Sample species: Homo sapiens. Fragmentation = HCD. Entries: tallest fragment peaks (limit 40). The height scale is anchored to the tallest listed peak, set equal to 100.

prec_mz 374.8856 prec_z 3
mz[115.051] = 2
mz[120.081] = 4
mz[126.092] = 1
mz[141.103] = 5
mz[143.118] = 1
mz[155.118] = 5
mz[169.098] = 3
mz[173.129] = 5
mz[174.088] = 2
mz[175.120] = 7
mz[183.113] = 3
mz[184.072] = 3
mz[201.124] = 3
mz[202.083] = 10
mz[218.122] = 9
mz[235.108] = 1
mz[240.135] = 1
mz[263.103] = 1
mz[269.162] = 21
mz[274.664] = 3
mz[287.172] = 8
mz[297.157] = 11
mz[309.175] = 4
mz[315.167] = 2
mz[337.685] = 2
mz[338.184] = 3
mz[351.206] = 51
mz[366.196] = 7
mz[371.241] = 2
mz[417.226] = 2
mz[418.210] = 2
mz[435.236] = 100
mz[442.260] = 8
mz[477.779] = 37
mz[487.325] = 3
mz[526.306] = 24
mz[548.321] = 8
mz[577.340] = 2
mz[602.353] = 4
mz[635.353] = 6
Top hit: APANLERPVR
Reliability: almost certain, 99%
Close rivals: n/a
Modified residues: none
Formula: C48H83N17O14
Mass error: +3.9 ppm
Backbone bonds with an ion: 5 of 9
Order not shown by the fragments: N4-R7, P8-V9
Identified fragments:
ion	m/z
a2	141.103
b2	169.098
y1	175.120
b3	240.135
y9+++	351.206
y3	371.241
y7++	442.260
y8++	477.779
y9++	526.306